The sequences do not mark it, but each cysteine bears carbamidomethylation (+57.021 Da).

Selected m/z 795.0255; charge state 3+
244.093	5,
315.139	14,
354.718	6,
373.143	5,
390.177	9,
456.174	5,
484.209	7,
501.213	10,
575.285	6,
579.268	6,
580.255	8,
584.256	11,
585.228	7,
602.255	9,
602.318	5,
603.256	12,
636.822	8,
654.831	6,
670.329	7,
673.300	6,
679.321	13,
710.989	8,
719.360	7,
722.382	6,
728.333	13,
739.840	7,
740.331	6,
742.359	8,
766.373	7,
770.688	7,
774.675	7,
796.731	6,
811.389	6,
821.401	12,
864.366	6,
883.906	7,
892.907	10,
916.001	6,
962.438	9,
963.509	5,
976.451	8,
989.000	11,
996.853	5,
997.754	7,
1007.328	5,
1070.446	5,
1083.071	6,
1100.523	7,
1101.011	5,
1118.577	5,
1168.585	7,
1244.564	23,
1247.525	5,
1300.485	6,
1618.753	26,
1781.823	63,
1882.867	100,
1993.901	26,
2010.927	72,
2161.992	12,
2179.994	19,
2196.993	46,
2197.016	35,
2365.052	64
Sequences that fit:
1. GEWQTYSSSISHEATACVVDR - 0.99
PTMs: only the fixed ones | Theoretical neutral mass: 2382.0546 Da | Precursor mass error: +0.0 ppm | Intensity explained: 53% | Backbone bonds with an ion: 10 of 20 | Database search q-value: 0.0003
Marked peaks: {"1882.867": "y17", "2010.927": "y18", "1781.823": "y16", "2196.993": "y19", "1618.753": "y15", "1993.901": "y18-NH3", "1244.564": "y11", "2179.994": "y19-NH3", "679.321": "y12^2+", "584.256": "b5-H2O", "501.213": "b4", "602.255": "b5", "585.228": "b5-NH3", "670.329": "y12-H2O^2+", "719.360": "y6", "766.373": "y14^2+", "579.268": "y10^2+", "673.300": "b12-H2O^2+", "373.143": "b3"}

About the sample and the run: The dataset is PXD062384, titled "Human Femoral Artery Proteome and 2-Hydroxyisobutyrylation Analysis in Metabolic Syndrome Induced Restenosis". The sample originates from Homo sapiens. The study examines how metabolic syndrome relates to restenosis after stenting in peripheral arterial disease, profiling the proteome and lysine 2-hydroxyisobutyrylation (Khib) in human femoral artery tissue. Whole-proteome and Khib-modified peptide analyses were performed on restenotic vessels from patients with and without metabolic syndrome. Enzyme: trypsin. Instrument: timsTOF Pro. Charge deconvolution was applied to those fragments whose charge was readable.